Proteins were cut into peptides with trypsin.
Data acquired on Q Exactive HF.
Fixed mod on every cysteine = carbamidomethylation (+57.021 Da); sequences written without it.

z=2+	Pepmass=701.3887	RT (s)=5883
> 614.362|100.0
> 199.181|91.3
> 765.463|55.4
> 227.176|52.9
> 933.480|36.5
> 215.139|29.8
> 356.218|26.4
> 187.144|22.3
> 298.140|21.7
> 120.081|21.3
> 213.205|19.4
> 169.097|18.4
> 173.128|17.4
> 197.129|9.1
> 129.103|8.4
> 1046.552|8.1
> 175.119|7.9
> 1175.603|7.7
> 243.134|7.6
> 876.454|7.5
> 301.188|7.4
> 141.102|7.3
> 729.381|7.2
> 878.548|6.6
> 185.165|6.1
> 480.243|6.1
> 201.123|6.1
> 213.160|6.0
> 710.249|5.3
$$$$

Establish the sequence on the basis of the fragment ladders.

The neutral mass of the precursor (m/z 701.3887, 2+) is 1400.763 Da.

Series: y; read from: C-terminus; start: water plus a proton (19.018):
y1 175.119: +156.101 = R
y ion 614.362: +439.243 = residues not identified by this step
y ion 729.381: +115.019 = D
y ion 876.454: +147.073 = F
y ion 933.480: +57.026 = G
y ion 1046.552: +113.072 = L/I
y ion 1175.603: +129.051 = E
The whole peptide (MH+) lies 226.17 above the last y ion, matching possibly L/I + L/I

b series, N-terminal residue first, counted from a proton (1.007):
b2 227.176: +226.169 = possibly L/I + L/I
b3 356.218: +129.042 = E

The steps fix {226.169}ELGFD{439.243}R, where a mass stands for residues that they leave open. L is written for L/I.

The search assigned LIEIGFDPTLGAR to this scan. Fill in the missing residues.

LI accounts for the 226.169 gap (calc. 226.168).
PTLGA accounts for the 439.243 gap (calc. 439.243).
Peptide mass: 1400.766 Da (calculated).

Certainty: 99%
Peak identities:
* 120.081 = immonium F
* 175.119 = y1
* 187.144 = TL-CO internal
* 197.129 = TL-H2O internal
* 199.181 = a2
* 215.139 = TL internal
* 227.176 = b2
* 243.134 = IE internal
* 356.218 = b3
* 614.362 = y6
* 729.381 = y7
* 876.454 = y8
* 933.480 = y9
* 1046.552 = y10
* 1175.603 = y11